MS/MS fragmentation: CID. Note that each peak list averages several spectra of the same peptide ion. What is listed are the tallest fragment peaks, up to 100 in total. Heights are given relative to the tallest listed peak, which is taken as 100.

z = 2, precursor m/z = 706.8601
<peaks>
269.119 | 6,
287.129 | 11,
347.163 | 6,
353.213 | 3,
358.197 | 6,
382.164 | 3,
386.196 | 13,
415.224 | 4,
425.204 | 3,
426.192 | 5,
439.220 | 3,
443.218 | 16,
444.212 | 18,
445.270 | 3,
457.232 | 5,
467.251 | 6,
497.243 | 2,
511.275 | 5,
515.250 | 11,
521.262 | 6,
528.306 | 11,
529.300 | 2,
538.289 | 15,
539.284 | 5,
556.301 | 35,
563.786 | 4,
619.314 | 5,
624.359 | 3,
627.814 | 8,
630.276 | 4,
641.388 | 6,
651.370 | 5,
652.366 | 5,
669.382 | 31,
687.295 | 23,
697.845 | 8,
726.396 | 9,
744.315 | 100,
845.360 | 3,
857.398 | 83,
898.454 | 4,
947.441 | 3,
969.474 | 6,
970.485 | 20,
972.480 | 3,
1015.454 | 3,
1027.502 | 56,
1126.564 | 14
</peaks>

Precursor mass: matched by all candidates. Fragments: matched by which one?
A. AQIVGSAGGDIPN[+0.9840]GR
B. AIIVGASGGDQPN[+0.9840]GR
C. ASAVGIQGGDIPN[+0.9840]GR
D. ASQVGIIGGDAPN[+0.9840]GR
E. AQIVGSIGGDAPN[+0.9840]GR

Candidate D, ASQVGIIGGDAPN[+0.9840]GR. Matched fragment ions of the b and y series: 5 for A, 7 for B, 6 for C, 20 for D and 12 for E.

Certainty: 0.99
Peaks accounted for: b3-H2O+ = 269.12, b3+ = 287.13, y3+ = 347.16, a4+ = 358.20, b4+ = 386.20, a5+ = 415.22, b5-H2O+ = 425.20, b5-NH3+ = 426.19, b5+ = 443.22, y4+ = 444.21, y5+ = 515.25, a6+ = 528.31, a6+ 13C = 529.30, b6-H2O+ = 538.29, b6-H2O+ 13C = 539.28, b6+ = 556.30, y12++ = 563.79, y13++ = 627.81, y6+ = 630.28, a7+ = 641.39, b7-H2O+ = 651.37, b7-NH3+ = 652.37, b7+ = 669.38, y7+ = 687.30, p-H2O++ = 697.85, b8+ = 726.40, y8+ = 744.32, y9+ = 857.40, b10+ = 898.45, b11+ = 969.47, y10+ = 970.49, y11+ = 1027.50, y12+ = 1126.56